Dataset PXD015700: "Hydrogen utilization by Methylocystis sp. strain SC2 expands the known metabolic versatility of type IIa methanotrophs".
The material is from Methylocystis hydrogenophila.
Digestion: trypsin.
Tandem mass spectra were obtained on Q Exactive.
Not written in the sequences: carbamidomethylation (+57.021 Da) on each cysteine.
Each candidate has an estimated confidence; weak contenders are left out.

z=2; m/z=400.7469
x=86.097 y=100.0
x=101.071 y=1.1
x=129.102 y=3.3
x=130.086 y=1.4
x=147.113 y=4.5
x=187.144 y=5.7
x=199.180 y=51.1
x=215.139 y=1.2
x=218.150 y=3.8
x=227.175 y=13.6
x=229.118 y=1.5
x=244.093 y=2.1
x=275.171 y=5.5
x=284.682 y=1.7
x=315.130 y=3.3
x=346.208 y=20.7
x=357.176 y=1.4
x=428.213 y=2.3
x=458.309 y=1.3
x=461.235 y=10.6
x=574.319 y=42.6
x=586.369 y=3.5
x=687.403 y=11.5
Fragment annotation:
- imm L/I, 86.10
- y_1-H2O, 129.10
- y_1-NH3, 130.09
- y_1, 147.11
- a_2, 199.18
- y_2, 218.15
- b_2, 227.18
- internal LD, 229.12
- internal DAG, 244.09
- y_3, 275.17
- internal DAGA, 315.13
- y_4, 346.21
- internal LDAG, 357.18
- y_5, 461.24
- y_6, 574.32
- y_7, 687.40
Call: LLLDAGAK (prob. 0.50); or LLIDAGAK (prob. 0.50)
The I/L forms fit the peaks equally well.